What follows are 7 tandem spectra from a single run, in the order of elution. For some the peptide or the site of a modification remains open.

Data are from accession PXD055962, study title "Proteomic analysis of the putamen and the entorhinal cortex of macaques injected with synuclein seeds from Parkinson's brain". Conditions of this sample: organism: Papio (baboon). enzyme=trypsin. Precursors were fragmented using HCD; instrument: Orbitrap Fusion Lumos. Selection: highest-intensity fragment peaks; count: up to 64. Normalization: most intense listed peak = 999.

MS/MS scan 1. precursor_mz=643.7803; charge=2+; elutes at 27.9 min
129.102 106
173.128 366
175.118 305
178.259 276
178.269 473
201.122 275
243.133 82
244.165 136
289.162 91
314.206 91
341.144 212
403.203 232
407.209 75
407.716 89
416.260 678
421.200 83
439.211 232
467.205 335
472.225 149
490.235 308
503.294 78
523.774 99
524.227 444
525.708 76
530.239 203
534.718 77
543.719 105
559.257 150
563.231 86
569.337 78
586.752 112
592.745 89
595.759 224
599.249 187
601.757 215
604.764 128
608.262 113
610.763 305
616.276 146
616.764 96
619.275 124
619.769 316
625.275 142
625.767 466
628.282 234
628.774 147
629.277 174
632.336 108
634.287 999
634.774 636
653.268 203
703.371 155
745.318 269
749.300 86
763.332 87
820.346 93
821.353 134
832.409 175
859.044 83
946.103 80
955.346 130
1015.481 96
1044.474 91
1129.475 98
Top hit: SLLEGEGSSGGGGR plus an aluminium ion in place of three protons (+23.958 Da), site not determined
Assignment confidence: 0.90
Observed mass: 1285.546 Da
Peak assignments:
m/z 173.128: a2
m/z 175.118: y1
m/z 201.122: b2
m/z 289.162: y3
m/z 314.206: b3
m/z 403.203: y5
m/z 439.211: a4
m/z 467.205: b4
m/z 472.225: y6-H2O
m/z 490.235: y6
m/z 524.227: b5
m/z 534.718: y12-H2O++
m/z 543.719: y12++
m/z 559.257: y7-H2O
m/z 616.276: y8-H2O
m/z 625.275: a6
m/z 634.287: y8
m/z 634.774: parent-H2O++
m/z 653.268: b6
m/z 745.318: y9-H2O
m/z 763.332: y9
m/z 820.346: y10
m/z 955.346: y11-H2O

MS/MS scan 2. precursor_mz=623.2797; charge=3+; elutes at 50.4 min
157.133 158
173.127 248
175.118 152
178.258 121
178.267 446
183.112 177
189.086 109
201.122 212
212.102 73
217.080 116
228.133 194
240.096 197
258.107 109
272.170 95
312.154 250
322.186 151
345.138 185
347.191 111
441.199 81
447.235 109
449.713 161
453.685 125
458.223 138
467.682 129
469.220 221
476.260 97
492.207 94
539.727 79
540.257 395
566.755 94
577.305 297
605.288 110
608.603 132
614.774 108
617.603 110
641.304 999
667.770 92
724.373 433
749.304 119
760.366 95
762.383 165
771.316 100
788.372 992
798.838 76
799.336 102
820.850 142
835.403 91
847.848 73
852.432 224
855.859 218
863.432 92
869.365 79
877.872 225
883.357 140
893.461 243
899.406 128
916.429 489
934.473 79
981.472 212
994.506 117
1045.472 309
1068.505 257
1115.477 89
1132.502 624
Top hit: INVYYNEATGGNYVPR and a calcium ion in place of two protons (+37.947 Da), position not fixed by the fragments
Assignment confidence: 0.40
Other contenders: another sequence or form (confidence 0.60)
Observed mass: 1866.817 Da
Peak assignments:
m/z 175.118: y1
m/z 228.133: b2
m/z 272.170: y2
m/z 617.603: parent-NH3+++
m/z 762.383: y7
m/z 771.316: y13++
m/z 820.850: y14++
m/z 863.432: y8
m/z 869.365: y15-NH3++
m/z 877.872: y15++
m/z 934.473: y9

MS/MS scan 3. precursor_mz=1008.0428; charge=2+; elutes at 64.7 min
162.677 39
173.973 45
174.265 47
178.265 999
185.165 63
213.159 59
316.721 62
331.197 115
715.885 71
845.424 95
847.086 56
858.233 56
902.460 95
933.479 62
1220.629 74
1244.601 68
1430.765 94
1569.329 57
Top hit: LVIN(deam)GSPITIFQERDPSK
Assignment confidence: 0.75
Other contenders: another sequence or form (confidence 0.25)
Observed mass: 2014.071 Da
Peak assignments:
m/z 185.165: a2
m/z 213.159: b2
m/z 331.197: y3
m/z 715.885: y12++
m/z 845.424: y15++
m/z 1220.629: y10
m/z 1430.765: y12

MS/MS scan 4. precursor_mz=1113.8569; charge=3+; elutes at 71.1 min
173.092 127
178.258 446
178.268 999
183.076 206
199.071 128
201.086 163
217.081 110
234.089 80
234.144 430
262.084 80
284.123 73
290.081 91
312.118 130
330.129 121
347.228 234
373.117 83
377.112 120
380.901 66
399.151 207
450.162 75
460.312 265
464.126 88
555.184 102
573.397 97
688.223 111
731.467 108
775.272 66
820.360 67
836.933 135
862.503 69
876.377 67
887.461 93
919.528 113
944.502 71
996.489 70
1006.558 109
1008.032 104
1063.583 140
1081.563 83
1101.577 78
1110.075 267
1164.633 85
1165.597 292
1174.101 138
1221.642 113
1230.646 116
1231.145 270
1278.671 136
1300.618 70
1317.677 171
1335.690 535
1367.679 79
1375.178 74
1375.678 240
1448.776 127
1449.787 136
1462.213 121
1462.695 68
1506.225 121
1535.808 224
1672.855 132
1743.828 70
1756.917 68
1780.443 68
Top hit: EAESC(cam)DWLQGFQLTHSLGGGTGSGMGTLLLSK with an M+2 precursor
Assignment confidence: 0.55
Other contenders: EAESC(cam)DWLQ(deam)GFQLTHSLGGGTGSGMGTLLLSK with an M+1 precursor (confidence 0.35)
A deamidated peptide is hard to tell from a heavier isotope of the unmodified one.
Observed mass: 3338.549 Da (M+2 peak)
Peak assignments, taking the likeliest candidate:
m/z 173.092: a2
m/z 183.076: b2-H2O
m/z 199.071: int. ES-H2O
m/z 201.086: b2
m/z 217.081: int. ES
m/z 234.144: y2
m/z 312.118: b3-H2O
m/z 330.129: b3
m/z 347.228: y3
m/z 377.112: int. ESC(cam)
m/z 399.151: b4-H2O
m/z 460.312: y4
m/z 573.397: y5
m/z 731.467: y7
m/z 836.933: y18++
m/z 862.503: y8
m/z 887.461: y19++
m/z 919.528: y9
m/z 1006.558: y10
m/z 1008.032: y21++
m/z 1063.583: y11
m/z 1081.563: y22++
m/z 1110.075: y23++
m/z 1164.633: y12
m/z 1165.597: y24-NH3++
m/z 1174.101: y24++
m/z 1221.642: y13
m/z 1230.646: y25++
m/z 1231.145: y25++ 13C
m/z 1278.671: y14
m/z 1317.677: y15-H2O
m/z 1335.690: y15
m/z 1448.776: y16
m/z 1449.787: y16 13C
m/z 1535.808: y17
m/z 1672.855: y18

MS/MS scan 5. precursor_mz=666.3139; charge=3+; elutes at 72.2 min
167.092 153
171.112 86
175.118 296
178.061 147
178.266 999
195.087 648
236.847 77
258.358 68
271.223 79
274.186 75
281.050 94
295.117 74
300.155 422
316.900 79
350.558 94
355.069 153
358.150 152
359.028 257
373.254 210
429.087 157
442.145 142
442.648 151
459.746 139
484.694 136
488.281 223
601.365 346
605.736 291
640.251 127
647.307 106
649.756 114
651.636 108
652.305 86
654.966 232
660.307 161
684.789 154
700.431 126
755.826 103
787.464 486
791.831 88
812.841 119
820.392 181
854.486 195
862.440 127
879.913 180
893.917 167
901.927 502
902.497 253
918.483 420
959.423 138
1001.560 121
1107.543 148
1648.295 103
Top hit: GHYTEGAELVDSVLDVVR and a calcium ion in place of two protons (+37.947 Da), position not fixed by the fragments
Assignment confidence: 0.90
Observed mass: 1995.920 Da
Peak assignments:
m/z 167.092: a2
m/z 175.118: y1
m/z 195.087: b2
m/z 274.186: y2
m/z 358.150: b3
m/z 373.254: y3
m/z 442.145: b8++
m/z 442.648: b8++ 13C
m/z 488.281: y4
m/z 601.365: y5
m/z 605.736: b11++
m/z 640.251: b12-H2O++
m/z 647.307: y17+++
m/z 660.307: parent-H2O+++
m/z 700.431: y6
m/z 787.464: y7
m/z 812.841: b15++
m/z 820.392: y15++
m/z 901.927: y16++
m/z 902.497: y8
m/z 1001.560: y9

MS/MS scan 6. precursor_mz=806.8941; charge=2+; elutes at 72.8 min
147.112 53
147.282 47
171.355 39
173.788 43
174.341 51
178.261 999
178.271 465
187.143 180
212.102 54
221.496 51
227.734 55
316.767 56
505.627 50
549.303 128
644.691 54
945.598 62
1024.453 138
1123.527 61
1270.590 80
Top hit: unknown
Observed mass: 1611.774 Da

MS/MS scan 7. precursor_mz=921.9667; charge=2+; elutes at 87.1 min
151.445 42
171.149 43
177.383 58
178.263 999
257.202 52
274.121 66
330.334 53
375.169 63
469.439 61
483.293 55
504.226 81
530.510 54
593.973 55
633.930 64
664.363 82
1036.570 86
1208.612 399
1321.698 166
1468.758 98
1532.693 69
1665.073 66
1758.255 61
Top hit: MAATFIGN(deam)STAIQELFK
Assignment confidence: 0.85
Other contenders: another sequence or form (confidence 0.15)
Observed mass: 1841.919 Da
Peak assignments:
m/z 274.121: b3
m/z 375.169: b4
m/z 504.226: b5-H2O
m/z 664.363: y5
m/z 1036.570: y9
m/z 1208.612: y11
m/z 1321.698: y12
m/z 1468.758: y13